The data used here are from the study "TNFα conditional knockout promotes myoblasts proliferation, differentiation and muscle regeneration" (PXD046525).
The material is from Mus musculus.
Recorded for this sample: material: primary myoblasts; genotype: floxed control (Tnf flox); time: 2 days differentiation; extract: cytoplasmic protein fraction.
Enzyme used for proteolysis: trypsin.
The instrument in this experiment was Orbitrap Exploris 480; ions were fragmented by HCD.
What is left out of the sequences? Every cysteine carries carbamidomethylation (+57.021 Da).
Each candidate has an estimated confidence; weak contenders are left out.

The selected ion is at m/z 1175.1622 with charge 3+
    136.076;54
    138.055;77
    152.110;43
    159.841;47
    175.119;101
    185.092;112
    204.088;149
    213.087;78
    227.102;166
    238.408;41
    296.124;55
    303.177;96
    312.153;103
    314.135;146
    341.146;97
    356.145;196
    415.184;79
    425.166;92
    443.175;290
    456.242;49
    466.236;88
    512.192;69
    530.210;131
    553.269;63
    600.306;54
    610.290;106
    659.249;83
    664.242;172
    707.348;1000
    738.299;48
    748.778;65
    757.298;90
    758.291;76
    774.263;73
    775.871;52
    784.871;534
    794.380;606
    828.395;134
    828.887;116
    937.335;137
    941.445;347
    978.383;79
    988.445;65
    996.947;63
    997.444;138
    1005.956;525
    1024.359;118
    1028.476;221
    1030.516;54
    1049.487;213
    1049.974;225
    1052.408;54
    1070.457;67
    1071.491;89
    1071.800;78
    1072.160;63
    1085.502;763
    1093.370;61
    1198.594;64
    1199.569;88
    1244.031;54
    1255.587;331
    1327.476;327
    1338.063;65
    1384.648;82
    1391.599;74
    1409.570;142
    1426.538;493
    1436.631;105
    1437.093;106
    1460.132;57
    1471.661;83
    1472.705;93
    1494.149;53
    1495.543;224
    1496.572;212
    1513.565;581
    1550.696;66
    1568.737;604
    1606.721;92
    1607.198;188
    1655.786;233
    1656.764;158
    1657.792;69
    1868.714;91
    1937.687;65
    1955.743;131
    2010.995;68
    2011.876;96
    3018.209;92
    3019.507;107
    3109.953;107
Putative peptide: NEDYHDYSSTDVSPEESPSEGLGSFSPGSYQR (0.99)
Explained intensity: 73%
Backbone bonds with an ion: 23 of 31
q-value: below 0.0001
Protein match: Proton-coupled amino acid transporter 1 (Slc36a1, Q8K4D3)
Order not shown by the fragments: N1-H5, S9-D11, P14-E16
Labelled peaks:
imm. Y 136.076
y1 175.119
int. SP 185.092
int. PE 227.102
int. SPE-H2O 296.124
y2 303.177
int. SPE 314.135
int. PEE 356.145
int. SPEE 443.175
y3 466.236
y4 553.269
y5 610.290
b5 659.249
b11(2+) 664.242
y6 707.348
b13-NH3(2+) 748.778
b13(2+) 757.298
b6 774.263
y15-H2O(2+) 775.871
y15(2+) 784.871
y7 794.380
y16(2+) 828.395
b7 937.335
y8 941.445
b17(2+) 978.383
y19-H2O(2+) 996.947
y19-NH3(2+) 997.444
y19(2+) 1005.956
b8 1024.359
y9 1028.476
y20(2+) 1049.487
y10 1085.502
b9-H2O 1093.370
y11 1198.594
y12 1255.587
b11 1327.476
y13 1384.648
b12 1426.538
y14 1471.661
b13-H2O 1495.543
b13-NH3 1496.572
b13 1513.565
y15-H2O 1550.696
y15 1568.737
y16 1655.786
b16 1868.714
b17 1955.743